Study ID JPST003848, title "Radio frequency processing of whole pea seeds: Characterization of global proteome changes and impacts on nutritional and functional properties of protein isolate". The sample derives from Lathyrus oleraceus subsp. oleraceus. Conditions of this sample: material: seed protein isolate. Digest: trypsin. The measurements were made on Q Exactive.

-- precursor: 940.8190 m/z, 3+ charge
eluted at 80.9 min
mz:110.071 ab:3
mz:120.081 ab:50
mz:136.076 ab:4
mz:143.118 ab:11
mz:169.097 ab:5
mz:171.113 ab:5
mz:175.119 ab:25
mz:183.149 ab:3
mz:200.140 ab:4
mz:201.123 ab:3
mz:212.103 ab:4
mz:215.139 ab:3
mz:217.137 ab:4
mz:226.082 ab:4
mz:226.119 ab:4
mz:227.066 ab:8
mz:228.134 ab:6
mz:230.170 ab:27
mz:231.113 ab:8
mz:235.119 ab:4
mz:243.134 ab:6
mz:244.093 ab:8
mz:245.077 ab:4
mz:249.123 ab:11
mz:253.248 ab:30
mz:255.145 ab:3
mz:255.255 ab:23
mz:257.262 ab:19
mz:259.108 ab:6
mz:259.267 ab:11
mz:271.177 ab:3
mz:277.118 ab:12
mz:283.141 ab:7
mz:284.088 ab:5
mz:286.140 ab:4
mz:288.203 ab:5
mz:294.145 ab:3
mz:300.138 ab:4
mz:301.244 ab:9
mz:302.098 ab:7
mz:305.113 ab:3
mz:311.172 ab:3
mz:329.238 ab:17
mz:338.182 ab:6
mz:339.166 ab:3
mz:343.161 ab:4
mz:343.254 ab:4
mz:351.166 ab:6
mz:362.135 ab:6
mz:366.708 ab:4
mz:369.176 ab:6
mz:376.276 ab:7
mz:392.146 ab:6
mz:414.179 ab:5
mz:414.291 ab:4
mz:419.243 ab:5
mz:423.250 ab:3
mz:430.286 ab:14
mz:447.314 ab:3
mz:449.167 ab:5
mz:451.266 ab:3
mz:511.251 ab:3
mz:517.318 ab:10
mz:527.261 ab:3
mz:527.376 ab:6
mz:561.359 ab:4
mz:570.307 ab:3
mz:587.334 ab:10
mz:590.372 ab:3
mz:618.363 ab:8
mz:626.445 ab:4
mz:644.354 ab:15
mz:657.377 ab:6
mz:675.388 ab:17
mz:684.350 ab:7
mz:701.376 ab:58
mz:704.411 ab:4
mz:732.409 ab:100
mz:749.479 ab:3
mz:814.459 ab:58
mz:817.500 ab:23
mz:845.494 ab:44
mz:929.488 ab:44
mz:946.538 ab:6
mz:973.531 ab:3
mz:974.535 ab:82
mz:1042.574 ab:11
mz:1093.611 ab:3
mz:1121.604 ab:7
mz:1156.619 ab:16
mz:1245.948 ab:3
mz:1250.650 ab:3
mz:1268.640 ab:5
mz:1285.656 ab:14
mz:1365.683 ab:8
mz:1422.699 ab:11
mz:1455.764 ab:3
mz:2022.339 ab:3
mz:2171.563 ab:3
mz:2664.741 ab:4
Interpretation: (+229.16)-VTSTGGIEFEDGIENIDIGGPAMIR
Estimated probability: 0.99
Mods: a TMT 6/10/11-plex tag on the N-terminus
Error: +4.9 ppm
Share of listed intensity explained: 80%
Observed mass: 2819.435 Da
Explained peaks: [(120.08, "F immonium"), (143.12, "internal GI-CO"), (169.10, "internal PA"), (171.11, "internal GI"), (175.12, "y1"), (200.14, "internal NI-CO"), (212.10, "internal GGP"), (215.14, "internal IE-CO"), (226.08, "internal EN-H2O"), (226.12, "internal GPA"), (227.07, "internal ED-H2O"), (228.13, "internal NI"), (230.17, "tag ion"), (243.13, "internal IE"), (244.09, "internal EN"), (245.08, "internal ED"), (249.12, "internal EF-CO"), (259.11, "internal EF-H2O"), (271.18, "y2-NH3"), (277.12, "internal EF"), (283.14, "internal GGPA"), (284.09, "internal EDG-H2O"), (286.14, "internal DGI"), (288.20, "y2"), (300.14, "internal PAM"), (301.24, "a1"), (302.10, "internal EDG"), (329.24, "b1"), (343.16, "internal NID"), (392.15, "internal FED"), (419.24, "y3"), (430.29, "b2"), (449.17, "internal FEDG"), (517.32, "b3"), (570.31, "y5-NH3"), (587.33, "y5"), (590.37, "a4"), (618.36, "b4"), (644.35, "y6"), (657.38, "b5-H2O"), (675.39, "b5"), (684.35, "y7-NH3"), (701.38, "y7"), (704.41, "a6"), (732.41, "b6"), (814.46, "y8"), (817.50, "a7"), (845.49, "b7"), (929.49, "y9"), (946.54, "a8"), (974.54, "b8"), (1042.57, "y10"), (1093.61, "a9"), (1121.60, "b9"), (1156.62, "y11"), (1250.65, "b10"), (1268.64, "y12-NH3"), (1285.66, "y12"), (1365.68, "b11"), (1422.70, "b12"), (1455.76, "y14")]